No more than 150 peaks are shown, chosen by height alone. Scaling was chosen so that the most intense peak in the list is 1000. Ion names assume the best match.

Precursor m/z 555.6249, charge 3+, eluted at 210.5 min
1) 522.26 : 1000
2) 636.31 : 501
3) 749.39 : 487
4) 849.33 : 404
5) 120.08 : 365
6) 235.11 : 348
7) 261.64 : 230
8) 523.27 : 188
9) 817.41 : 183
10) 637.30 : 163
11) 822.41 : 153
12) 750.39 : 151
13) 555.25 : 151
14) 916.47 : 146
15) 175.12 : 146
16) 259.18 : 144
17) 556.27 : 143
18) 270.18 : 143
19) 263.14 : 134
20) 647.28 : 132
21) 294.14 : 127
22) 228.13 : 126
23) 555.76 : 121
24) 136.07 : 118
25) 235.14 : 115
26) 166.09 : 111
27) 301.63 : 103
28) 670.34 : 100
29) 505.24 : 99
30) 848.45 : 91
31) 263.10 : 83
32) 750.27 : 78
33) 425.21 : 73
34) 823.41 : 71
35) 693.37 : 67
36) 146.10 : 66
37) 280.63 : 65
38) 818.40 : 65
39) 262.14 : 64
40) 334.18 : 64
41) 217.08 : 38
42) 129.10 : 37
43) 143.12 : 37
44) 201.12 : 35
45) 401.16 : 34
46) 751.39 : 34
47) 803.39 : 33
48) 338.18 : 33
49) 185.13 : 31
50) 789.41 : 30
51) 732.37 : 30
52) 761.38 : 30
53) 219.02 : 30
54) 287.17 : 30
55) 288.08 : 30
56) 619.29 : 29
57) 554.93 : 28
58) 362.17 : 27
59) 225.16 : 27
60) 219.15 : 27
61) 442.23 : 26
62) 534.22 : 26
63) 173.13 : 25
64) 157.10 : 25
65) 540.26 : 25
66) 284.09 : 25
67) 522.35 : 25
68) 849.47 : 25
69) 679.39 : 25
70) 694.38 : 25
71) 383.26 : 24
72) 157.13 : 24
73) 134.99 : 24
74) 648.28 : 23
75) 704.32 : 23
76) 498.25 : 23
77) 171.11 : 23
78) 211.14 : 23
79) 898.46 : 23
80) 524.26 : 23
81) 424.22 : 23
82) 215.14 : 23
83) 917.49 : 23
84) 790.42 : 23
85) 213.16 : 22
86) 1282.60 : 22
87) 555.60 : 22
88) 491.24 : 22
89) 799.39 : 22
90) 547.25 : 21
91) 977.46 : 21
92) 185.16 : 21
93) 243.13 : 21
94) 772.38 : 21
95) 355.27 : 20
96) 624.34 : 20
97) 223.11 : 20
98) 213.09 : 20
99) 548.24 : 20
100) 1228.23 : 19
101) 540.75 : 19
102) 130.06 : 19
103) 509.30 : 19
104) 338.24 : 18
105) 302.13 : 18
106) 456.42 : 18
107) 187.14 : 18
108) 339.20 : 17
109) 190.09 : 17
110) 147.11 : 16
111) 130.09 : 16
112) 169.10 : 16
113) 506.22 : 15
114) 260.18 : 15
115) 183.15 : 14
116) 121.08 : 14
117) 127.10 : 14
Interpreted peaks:
m/z 120.08: immonium F
m/z 121.08: immonium F M+1
m/z 129.10: a2
m/z 136.07: immonium Y
m/z 143.12: int. GL-28
m/z 157.10: b2
m/z 171.11: int. GL
m/z 175.12: y1
m/z 185.16: int. VL-28
m/z 213.16: int. VL
m/z 228.13: int. LN
m/z 235.11: int. DF-28
m/z 261.64: y4^2
m/z 262.14: y4^2 M+1
m/z 263.10: int. DF
m/z 270.18: b3
m/z 288.08: int. GDD
m/z 338.18: y2
m/z 355.27: a4
m/z 362.17: int. DFV
m/z 383.26: b4
m/z 401.16: int. LGDD
m/z 425.21: y3
m/z 505.24: y4-17
m/z 522.26: y4
m/z 523.27: y4 M+1
m/z 619.29: y5-17
m/z 636.31: y5
m/z 637.30: y5 M+1
m/z 670.34: b7
m/z 732.37: y6-17
m/z 749.39: y6
m/z 750.39: y6 M+1
m/z 751.39: y6 M+2
m/z 789.41: a8
m/z 790.42: a8 M+1
m/z 799.39: b8-18
m/z 817.41: b8
m/z 818.40: b8 M+1
m/z 848.45: y7
m/z 898.46: b9-18
m/z 916.47: b9
m/z 917.49: b9 M+1
m/z 1282.60: y11
Top candidate: VGLLGDDFVLNPSYR
Confidence in the match: near certain, 99%
Formula: C76H117N19O23
Calculated monoisotopic mass: 1663.8570 Da
Bonds covered: 11 of 14
Observed mass: 1663.853 Da
Order not fixed by the main ion series: V1-G2, G5-D7

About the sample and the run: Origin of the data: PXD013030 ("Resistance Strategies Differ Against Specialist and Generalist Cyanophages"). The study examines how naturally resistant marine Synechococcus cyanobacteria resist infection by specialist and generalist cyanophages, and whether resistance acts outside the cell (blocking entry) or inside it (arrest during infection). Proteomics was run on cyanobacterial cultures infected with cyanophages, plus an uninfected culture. Sample details: organism: Synechococcus; treatment: cyanophage infection. Cleavage enzyme: trypsin. Spectra were acquired by HCD fragmentation; the instrument was Q Exactive.